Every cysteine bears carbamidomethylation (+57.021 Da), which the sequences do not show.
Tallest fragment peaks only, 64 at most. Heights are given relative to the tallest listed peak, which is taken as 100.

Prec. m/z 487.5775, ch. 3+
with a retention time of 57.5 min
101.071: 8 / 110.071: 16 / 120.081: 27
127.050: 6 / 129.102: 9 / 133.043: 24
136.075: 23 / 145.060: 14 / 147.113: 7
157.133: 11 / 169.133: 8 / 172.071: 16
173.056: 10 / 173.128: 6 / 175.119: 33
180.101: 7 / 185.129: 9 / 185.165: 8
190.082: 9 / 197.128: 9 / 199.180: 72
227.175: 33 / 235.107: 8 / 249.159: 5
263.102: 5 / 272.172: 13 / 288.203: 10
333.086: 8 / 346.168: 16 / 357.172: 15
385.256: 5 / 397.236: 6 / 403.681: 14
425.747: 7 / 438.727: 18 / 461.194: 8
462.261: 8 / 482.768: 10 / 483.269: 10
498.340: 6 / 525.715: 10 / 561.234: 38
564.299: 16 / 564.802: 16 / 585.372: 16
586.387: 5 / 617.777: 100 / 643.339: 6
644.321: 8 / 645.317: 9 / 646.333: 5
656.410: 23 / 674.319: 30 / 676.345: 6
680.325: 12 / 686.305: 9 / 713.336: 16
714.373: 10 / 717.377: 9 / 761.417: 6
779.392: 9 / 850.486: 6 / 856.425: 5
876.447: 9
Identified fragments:
617.78,y10(2+)
199.18,a2
561.23,y9(2+)
227.18,b2
175.12,y1
674.32,y11(2+)
346.17,y5(2+)
403.68,y6(2+)
525.72,y8(2+)
462.26,y3
461.19,y7(2+)
Best candidate: ILLAEDDNDMRR
Assignment confidence: 99%
Mods: none
Formula: C59H101N19O22S
Precursor mass error: +1.2 ppm
Matched intensity: 40%
Cleavages seen: 9 of 11
Organism: Rhizobium johnstonii
Observed mass: 1459.711 Da
Likely interfering peptide: DGCYNGHASLLPR, 3+, precursor 487.23. Ions: b2 173.06, y2 272.17, b3 333.09, y3 385.26, y4 498.34, y5 585.37, y6 656.41, y8 850.49

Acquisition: Peptides were produced with trypsin as the protease. Tandem mass spectra were obtained on Orbitrap Exploris 480 by means of HCD fragmentation.